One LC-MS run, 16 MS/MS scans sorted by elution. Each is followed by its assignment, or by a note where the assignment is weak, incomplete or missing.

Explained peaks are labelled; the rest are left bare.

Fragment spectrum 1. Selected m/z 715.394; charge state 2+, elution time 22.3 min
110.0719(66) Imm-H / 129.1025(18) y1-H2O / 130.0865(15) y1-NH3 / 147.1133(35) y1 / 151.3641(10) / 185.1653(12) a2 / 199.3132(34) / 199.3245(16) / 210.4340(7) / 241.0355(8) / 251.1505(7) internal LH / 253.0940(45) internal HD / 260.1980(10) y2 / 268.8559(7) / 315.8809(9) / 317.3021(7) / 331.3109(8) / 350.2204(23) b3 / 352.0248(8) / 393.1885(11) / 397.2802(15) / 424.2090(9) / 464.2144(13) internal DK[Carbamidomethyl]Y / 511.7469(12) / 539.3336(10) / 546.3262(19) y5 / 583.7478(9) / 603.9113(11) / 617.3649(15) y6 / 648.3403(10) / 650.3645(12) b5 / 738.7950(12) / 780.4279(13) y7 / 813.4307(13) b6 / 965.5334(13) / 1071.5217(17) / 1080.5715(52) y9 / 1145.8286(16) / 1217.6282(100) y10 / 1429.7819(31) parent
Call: VLHDK[Carbamidomethyl]YAGTQIK [60%]; or VIHDK[Carbamidomethyl]YAGTQIK [10%]; or other [30%]
Measured neutral mass: 1428.773 Da

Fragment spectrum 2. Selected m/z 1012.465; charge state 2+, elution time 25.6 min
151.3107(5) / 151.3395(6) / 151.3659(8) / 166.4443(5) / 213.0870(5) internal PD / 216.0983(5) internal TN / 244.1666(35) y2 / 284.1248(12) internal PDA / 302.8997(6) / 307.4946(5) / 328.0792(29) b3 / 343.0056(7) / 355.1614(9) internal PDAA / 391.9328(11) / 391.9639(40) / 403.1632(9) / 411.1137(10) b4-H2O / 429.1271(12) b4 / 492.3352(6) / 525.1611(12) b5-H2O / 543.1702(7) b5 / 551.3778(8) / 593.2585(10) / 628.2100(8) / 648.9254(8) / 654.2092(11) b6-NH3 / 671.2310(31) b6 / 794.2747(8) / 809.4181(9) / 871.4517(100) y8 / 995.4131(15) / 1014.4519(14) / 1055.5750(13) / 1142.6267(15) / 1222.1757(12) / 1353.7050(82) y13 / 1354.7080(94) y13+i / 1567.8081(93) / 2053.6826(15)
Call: DN[Ammonia-loss]DTNQPDAAKPAEQTTPK [40%]; or other [60%]
Measured neutral mass: 2022.915 Da

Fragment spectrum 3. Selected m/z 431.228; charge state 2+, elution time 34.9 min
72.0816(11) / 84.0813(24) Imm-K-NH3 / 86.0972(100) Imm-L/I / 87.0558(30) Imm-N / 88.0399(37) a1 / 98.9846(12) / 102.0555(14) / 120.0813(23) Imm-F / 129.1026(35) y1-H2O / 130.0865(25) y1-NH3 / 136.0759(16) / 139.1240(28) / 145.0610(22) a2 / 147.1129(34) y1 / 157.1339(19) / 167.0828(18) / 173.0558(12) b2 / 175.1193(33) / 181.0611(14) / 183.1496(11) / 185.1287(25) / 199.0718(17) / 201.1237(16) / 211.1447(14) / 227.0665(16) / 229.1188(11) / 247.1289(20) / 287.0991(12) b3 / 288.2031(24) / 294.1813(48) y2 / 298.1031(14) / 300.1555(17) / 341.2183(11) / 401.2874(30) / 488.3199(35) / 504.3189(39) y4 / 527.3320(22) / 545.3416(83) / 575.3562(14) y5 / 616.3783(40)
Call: N[Deamidated]GNAPIFK [98%]
Formula: C39H60N10O12 | Calculated monoisotopic mass: 860.4392 Da | Backbone bonds with an ion: 5 of 7 | Source protein: Cyclohex-1-ene-1-carbonyl-CoA dehydrogenase (FUT82_13575, A0A0B7GZ80) | Location: 533-540 | Measured neutral mass: 860.441 Da

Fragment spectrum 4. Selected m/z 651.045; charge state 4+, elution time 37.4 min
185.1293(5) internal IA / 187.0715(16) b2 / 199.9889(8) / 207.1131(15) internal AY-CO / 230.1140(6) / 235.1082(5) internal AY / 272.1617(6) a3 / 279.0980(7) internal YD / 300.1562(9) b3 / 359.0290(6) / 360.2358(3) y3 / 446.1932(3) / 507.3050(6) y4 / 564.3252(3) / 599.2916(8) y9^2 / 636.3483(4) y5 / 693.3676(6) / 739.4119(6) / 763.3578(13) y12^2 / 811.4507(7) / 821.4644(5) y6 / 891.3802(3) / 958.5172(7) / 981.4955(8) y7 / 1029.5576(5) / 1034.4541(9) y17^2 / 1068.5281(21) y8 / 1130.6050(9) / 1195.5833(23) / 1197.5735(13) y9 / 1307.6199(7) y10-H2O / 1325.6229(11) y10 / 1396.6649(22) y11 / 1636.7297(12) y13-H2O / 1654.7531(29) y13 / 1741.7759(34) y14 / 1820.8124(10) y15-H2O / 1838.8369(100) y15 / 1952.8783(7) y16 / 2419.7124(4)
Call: GEIAYDNPSEEAQESC[Carbamidomethyl]K[Carbamidomethyl]EFGKR [45%]; or GEIAYDNPSEEAQESC[Carbamidomethyl]KEFGK[Carbamidomethyl]R [25%]; or other [30%]
Measured neutral mass: 2600.151 Da

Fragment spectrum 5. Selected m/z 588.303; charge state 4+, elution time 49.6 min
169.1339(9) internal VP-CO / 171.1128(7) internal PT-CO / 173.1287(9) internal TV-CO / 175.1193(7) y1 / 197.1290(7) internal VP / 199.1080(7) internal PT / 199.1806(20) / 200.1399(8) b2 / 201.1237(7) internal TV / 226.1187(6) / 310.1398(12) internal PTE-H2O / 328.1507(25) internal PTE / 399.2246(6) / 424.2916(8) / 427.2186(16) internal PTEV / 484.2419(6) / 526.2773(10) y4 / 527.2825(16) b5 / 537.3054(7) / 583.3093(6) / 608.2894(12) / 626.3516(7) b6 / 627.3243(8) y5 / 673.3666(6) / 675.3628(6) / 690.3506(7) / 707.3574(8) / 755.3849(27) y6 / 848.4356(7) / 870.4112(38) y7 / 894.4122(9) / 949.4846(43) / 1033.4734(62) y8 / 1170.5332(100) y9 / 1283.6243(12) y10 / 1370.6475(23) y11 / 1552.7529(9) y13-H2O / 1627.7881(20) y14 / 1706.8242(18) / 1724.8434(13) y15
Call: AKPTEVPGTVSIHYDQTGFFR [99%]
Formula: C107H160N28O32 | Calculated monoisotopic mass: 2349.1753 Da | Backbone bonds with an ion: 13 of 20 | Measured neutral mass: 2349.183 Da | Peptide ends: one end was not made by the enzyme

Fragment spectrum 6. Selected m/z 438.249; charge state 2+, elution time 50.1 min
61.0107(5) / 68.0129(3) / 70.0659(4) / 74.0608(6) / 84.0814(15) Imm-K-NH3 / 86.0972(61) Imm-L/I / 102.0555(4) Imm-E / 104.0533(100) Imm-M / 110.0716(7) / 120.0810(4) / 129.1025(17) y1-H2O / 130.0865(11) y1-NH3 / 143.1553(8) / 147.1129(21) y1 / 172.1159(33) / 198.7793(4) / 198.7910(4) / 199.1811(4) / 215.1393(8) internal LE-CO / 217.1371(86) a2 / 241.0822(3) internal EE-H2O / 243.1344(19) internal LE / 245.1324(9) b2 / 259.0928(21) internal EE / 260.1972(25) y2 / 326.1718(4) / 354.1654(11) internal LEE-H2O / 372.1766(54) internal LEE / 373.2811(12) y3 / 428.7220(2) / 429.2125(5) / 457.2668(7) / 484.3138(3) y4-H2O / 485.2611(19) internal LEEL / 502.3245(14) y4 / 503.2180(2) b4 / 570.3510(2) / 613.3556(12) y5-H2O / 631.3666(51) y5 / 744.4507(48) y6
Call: MLEELLK [99%]
Formula: C39H70N8O12S | Calculated monoisotopic mass: 874.4834 Da | Backbone bonds with an ion: 6 of 6 | Measured neutral mass: 874.483 Da

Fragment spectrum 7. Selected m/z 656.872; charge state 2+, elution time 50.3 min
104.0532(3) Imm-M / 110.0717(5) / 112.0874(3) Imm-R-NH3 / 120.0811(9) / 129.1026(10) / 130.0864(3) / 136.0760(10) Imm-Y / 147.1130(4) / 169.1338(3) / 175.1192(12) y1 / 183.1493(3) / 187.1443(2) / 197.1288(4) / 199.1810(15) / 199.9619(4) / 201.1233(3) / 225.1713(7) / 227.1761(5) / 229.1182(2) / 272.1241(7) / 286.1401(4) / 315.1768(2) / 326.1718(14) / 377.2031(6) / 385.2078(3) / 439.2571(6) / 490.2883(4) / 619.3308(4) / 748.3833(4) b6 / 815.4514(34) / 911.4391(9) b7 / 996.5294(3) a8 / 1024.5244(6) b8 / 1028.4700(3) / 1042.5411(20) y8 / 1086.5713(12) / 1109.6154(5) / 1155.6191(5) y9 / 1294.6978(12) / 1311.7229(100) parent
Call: RLPSYMYIIR isolated at M+1 [99%]
Formula: C61H98N16O14S | Calculated monoisotopic mass: 1310.7169 Da | Backbone bonds with an ion: 6 of 9 | Source protein: Redox-sensing transcriptional repressor Rex (rex, A0AAE6ISE7) | Location: 14-23 | Measured neutral mass: 1311.729 Da (M+1 peak)

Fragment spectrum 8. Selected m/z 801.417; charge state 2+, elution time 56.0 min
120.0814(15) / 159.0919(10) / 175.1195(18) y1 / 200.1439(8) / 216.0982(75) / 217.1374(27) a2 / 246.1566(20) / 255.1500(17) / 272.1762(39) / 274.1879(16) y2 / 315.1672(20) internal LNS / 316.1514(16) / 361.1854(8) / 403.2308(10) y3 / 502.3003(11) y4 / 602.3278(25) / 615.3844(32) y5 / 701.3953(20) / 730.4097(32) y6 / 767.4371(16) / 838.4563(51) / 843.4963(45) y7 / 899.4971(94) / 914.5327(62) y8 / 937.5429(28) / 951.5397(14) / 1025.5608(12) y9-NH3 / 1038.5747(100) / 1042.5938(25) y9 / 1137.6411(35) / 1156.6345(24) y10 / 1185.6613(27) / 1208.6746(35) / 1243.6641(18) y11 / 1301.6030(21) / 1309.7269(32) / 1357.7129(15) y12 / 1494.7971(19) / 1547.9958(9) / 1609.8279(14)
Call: MLNSNQALDIVEVR [99%]
Formula: C67H116N20O23S | Calculated monoisotopic mass: 1600.8243 Da | Backbone bonds with an ion: 12 of 13 | Source protein: Sugar ABC transporter substrate-binding protein (FUT82_05780, A0AAE6M7A2) | Location: 82-95 | Measured neutral mass: 1600.819 Da | Peptide ends: one end was not made by the enzyme

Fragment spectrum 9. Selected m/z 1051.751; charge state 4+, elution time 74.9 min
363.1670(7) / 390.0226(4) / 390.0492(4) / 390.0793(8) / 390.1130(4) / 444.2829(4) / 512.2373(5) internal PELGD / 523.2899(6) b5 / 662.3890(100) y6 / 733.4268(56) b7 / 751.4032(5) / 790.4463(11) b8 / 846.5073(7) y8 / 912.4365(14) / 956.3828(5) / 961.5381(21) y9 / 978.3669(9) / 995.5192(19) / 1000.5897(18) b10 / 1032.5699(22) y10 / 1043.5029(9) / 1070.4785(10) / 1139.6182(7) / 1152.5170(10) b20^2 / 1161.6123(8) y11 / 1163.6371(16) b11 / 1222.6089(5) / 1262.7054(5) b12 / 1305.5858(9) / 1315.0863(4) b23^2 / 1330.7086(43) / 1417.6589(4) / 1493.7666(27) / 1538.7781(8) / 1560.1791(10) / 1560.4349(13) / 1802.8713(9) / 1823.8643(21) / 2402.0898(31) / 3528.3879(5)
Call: APKPEPIGPIYVC[Carbamidomethyl]NGC[Carbamidomethyl]AYEYVPELGDEEADIAPGTLFK and an aluminium ion in place of three protons (+23.958 Da), position not fixed by the fragments [40%]; or other [60%]
Measured neutral mass: 4202.975 Da

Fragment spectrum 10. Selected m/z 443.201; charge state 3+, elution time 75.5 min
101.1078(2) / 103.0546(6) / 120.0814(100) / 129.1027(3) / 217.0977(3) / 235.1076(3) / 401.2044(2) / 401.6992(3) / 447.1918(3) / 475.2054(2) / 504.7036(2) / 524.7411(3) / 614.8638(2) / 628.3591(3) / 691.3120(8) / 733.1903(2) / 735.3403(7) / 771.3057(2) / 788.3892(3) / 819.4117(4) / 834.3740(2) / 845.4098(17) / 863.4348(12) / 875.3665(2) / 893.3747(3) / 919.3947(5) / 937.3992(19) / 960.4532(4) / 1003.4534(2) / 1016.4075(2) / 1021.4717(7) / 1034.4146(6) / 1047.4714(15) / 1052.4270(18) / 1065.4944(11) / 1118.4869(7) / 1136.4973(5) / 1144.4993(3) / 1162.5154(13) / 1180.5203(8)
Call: unidentified
Measured neutral mass: 1326.581 Da

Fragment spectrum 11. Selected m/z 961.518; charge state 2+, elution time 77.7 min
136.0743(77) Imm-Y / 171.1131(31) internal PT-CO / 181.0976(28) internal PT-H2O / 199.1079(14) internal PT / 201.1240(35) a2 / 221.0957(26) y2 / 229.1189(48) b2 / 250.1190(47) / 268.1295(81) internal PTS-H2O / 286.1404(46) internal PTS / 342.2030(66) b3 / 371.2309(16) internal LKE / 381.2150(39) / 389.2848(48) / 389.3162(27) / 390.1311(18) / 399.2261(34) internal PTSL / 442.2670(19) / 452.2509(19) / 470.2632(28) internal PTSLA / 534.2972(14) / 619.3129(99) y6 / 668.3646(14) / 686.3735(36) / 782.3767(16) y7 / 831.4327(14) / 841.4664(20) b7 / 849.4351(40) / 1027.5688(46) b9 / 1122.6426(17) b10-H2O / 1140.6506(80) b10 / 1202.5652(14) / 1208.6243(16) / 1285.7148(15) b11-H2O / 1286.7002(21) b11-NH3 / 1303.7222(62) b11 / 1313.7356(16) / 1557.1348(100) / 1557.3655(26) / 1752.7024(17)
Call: DLLLKEESVLYPTSLAM [90%]
Formula: C87H144N18O28S | Calculated monoisotopic mass: 1921.0118 Da | Backbone bonds with an ion: 7 of 16 | Source protein: DUF1858 domain-containing protein (FUT82_08660, A0A0B7GPE6) | Location: 202-218 | Measured neutral mass: 1921.021 Da | Peptide ends: one end was not made by the enzyme

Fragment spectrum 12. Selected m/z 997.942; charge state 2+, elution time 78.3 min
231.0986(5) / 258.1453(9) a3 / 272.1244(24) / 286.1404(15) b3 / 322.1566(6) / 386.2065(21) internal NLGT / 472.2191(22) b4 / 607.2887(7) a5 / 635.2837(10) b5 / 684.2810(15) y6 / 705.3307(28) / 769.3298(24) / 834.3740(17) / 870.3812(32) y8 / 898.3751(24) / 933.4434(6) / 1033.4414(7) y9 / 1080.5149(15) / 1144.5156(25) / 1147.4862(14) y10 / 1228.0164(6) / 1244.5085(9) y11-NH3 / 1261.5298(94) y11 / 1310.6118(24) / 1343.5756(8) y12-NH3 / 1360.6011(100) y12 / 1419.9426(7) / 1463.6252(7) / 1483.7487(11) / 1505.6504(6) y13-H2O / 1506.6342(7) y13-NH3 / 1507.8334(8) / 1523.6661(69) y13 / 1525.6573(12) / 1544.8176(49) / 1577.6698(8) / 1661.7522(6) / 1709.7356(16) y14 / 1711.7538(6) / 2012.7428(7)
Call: DGIWYVNNYSVENLGTE plus a sodium ion in place of a proton (+21.982 Da), site not determined [90%]
Source protein: Uncharacterized protein (FUT82_09005, A0A0B7GSV9) | Location: 309-325 | Measured neutral mass: 1993.869 Da

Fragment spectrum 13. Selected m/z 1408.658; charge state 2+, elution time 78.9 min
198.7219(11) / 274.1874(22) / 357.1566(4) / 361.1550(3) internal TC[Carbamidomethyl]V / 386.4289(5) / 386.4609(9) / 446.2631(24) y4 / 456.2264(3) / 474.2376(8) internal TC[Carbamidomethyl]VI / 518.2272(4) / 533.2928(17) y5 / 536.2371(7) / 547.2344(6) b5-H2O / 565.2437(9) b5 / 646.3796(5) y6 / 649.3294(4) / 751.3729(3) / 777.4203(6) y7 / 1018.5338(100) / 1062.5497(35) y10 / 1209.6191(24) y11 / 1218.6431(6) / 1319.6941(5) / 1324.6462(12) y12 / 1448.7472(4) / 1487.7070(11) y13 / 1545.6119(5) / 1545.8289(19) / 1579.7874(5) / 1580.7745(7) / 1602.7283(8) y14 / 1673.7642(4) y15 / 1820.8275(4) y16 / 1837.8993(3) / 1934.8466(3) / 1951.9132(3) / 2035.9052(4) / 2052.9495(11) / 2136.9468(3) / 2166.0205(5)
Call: GFTC[Carbamidomethyl]VITTDFADYDFPSTMLSPTTK isolated at M+1 [99%]
Formula: C126H187N27O42S2 | Calculated monoisotopic mass: 2814.2768 Da | Backbone bonds with an ion: 12 of 24 | Source protein: Inner membrane protein CreD (FUT82_03580, A0A0B7GZY7) | Location: 204-228 | Measured neutral mass: 2815.301 Da (M+1 peak)

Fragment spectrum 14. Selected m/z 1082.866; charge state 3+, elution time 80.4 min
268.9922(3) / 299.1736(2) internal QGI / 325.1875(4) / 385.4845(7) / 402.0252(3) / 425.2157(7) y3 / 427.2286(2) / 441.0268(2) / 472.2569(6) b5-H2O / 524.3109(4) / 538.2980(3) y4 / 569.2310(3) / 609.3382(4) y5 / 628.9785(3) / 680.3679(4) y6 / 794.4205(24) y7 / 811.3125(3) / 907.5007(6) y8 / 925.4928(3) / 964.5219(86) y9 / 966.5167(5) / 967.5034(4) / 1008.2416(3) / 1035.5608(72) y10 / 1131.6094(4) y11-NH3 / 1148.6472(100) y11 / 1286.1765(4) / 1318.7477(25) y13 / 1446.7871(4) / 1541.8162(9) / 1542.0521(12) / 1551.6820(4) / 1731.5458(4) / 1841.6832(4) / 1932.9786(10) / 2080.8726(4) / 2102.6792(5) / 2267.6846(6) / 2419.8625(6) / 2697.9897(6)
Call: GLFTAGQTN[Deamidated]GTSGYEEAGGQGIIAGINAALYSR isolated at M+1 [80%]; or other [20%]
Measured neutral mass: 3245.576 Da (M+1 peak)

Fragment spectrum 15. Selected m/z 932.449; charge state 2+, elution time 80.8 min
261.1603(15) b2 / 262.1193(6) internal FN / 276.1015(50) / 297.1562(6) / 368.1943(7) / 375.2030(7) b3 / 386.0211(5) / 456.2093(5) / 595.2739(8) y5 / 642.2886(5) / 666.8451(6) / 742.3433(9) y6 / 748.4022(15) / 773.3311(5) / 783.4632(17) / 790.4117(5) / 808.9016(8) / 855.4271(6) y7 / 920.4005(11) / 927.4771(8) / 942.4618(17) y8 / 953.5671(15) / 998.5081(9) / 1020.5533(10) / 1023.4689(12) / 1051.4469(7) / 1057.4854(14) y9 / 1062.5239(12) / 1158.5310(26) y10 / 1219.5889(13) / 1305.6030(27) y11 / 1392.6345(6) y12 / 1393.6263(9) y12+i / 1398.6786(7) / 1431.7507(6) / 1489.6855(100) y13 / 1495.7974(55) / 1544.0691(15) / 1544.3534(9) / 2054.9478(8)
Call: LFNPSFTDSLFDAFDK [99%]
Formula: C88H122N18O27 | Calculated monoisotopic mass: 1862.8727 Da | Backbone bonds with an ion: 10 of 15 | Source protein: Hsp20/alpha crystallin family protein (FUT82_15025, A0A0B7GWC2) | Location: 6-21 | Measured neutral mass: 1862.883 Da | Peptide ends: one end was not made by the enzyme

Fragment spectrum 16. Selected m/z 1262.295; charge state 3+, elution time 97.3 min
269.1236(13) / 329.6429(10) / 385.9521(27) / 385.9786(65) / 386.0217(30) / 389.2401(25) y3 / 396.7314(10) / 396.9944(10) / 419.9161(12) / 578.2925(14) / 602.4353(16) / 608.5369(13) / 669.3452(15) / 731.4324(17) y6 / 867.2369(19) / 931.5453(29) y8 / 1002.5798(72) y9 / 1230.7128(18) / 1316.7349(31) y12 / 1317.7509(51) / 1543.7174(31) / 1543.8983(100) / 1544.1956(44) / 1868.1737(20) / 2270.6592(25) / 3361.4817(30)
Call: QLN[Deamidated]GSIESQATSVAESSSSVEQM[Oxidation]VSNIASITQILEK isolated at M+2 [40%]; or QLNGSIESQATSVAESSSSVEQM[Oxidation]VSNIASITQILEK isolated at M+3 [10%]; or other [50%]
Measured neutral mass: 3783.863 Da (M+2 peak)

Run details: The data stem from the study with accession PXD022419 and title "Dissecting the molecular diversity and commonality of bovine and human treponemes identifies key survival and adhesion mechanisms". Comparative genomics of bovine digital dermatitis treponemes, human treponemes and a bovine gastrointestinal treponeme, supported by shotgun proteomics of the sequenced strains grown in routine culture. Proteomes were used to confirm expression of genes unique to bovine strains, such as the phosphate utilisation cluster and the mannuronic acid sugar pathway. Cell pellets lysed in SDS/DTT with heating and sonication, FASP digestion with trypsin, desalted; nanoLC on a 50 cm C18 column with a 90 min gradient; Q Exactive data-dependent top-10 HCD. Sample conditions: organism: Treponema phagedenis; material: cell pellet. Cleaved with trypsin. Tandem mass spectra were obtained on Q Exactive.